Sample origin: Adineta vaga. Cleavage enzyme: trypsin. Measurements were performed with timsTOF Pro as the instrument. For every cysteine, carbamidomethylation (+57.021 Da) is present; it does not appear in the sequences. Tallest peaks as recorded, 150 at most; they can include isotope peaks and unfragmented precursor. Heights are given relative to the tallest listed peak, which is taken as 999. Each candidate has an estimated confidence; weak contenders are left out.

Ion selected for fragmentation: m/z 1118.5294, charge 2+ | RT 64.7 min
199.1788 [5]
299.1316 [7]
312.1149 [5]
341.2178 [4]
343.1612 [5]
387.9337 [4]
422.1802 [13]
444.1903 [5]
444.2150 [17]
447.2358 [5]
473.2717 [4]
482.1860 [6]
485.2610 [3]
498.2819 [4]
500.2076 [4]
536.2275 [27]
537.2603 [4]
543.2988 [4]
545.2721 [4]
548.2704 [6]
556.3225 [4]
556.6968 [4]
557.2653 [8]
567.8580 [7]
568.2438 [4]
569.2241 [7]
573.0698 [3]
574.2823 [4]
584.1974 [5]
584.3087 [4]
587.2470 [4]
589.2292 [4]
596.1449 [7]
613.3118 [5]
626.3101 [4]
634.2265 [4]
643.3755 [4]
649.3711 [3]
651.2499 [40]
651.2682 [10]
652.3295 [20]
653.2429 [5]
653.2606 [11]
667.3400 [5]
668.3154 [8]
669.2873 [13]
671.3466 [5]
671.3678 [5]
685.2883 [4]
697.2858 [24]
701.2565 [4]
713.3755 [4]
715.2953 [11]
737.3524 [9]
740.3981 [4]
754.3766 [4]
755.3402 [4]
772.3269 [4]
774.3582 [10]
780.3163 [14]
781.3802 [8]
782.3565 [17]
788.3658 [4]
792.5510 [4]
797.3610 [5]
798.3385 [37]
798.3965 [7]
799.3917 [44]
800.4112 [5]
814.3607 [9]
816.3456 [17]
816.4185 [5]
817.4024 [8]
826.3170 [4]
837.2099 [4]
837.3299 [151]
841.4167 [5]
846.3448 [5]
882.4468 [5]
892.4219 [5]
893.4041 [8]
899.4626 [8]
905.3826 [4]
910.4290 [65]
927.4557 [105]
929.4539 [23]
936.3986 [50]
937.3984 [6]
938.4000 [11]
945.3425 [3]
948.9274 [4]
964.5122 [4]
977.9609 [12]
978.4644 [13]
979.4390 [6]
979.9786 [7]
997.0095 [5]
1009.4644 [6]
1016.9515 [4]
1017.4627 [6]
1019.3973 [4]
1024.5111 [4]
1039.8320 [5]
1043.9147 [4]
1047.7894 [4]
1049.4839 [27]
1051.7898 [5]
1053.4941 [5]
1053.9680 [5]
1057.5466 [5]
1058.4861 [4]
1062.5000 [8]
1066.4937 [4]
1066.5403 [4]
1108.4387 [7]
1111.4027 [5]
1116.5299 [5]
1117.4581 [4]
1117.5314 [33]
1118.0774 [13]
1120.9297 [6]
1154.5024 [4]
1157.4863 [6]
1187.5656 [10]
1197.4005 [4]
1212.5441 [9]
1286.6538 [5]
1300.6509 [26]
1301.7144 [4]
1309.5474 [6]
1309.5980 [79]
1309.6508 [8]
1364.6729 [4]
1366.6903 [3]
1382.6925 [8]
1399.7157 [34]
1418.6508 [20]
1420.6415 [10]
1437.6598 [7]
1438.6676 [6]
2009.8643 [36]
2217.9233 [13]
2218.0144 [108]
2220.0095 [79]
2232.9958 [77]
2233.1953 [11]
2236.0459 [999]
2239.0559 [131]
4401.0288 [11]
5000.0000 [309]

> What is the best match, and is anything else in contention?
* LLNSNQEQPYLVWDNSCR (confidence 99%)

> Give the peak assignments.
p 2236.0459
y6 837.3299
b8 927.4557
y10 1309.5980
b8-NH3 910.4290
y7 936.3986
b7 799.3917
y5 651.2499
y16 2009.8643
b12 1399.7157
y4 536.2275
y8 1049.4839
b11 1300.6509
y3 422.1802
b10 1187.5656
y11-NH3 1420.6415
y9 1212.5441
b12-NH3 1382.6925
a8 899.4626
b7-H2O 781.3802
y11 1437.6598
y7 M+1 937.3984
y11 M+1 1438.6676
a2 199.1788
internal NQEQ 500.2076
internal PYLV 473.2717
b3 341.2178
y5-NH3 634.2265
b9 1024.5111

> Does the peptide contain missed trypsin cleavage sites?
Missed cleavages: none.

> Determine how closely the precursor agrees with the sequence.
Error +2.9 ppm vs. calculated m/z 1118.5262.